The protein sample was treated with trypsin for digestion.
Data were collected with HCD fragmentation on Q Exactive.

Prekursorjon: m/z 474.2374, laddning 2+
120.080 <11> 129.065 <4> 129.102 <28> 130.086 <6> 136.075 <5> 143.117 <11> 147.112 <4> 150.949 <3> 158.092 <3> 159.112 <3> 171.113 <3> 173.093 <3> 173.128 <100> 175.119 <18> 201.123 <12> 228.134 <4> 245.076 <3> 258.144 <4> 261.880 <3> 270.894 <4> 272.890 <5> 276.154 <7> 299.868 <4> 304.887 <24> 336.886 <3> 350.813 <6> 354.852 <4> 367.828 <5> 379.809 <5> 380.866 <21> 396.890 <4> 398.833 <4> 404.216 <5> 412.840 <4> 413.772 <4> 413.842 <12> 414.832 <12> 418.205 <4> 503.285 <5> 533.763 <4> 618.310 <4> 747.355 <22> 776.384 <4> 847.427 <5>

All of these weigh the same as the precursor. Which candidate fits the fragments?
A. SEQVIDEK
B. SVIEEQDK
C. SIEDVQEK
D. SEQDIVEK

C, peptide SIEDVQEK.

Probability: 0.99
Identified fragments: y1 147.11; y2 276.15; y3 404.22; y4 503.29; y5 618.31; y6 747.36; b2 201.12; y1-H2O 129.10; y1-NH3 130.09; y2-H2O 258.14; a2 173.13; int VQ 228.13; int ED 245.08